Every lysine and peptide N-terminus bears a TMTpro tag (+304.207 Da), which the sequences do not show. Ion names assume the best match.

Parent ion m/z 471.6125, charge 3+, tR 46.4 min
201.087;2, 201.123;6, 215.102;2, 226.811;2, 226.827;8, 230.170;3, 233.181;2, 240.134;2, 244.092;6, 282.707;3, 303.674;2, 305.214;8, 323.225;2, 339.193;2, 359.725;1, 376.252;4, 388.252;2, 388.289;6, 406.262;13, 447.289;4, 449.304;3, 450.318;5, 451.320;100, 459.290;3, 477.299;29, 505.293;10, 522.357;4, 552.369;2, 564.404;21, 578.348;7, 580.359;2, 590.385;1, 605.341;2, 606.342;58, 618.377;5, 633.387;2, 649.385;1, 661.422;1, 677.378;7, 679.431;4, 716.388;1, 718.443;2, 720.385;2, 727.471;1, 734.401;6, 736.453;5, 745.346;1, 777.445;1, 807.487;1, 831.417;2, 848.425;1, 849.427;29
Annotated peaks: 201.087 internal AE; 244.092 internal AGD; 282.707 y2^2; 305.214 whole tag; 359.725 y4-H2O^2; 406.262 b1; 449.304 a2; 451.320 y1; 459.290 b2-H2O; 477.299 b2; 564.404 y2; 578.348 a3; 606.342 b3; 649.385 a4; 661.422 y3-H2O; 677.378 b4; 679.431 y3; 716.388 b5-H2O; 718.443 y4-H2O; 734.401 b5; 736.453 y4; 807.487 y5; 831.417 b6-H2O; 849.427 b6
Likeliest peptide: TAEAGDLK
ID confidence: very high, 99%
Precursor mass error: -0.8 ppm
Intensity explained: 78%
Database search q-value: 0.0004
Precursor neutral mass: 1411.816 Da
Order taken from the database: none

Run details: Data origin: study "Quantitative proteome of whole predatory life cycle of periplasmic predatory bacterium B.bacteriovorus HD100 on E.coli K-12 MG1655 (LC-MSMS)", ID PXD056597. The specimen is from Bdellovibrio bacteriovorus HD100. Sample details: strain: HD100 and K-12 MG1655; material: cell pellet; genotype: wild type; medium: Ca/HEPES buffer. The protease used was trypsin. The measurements were made on Orbitrap Fusion Lumos.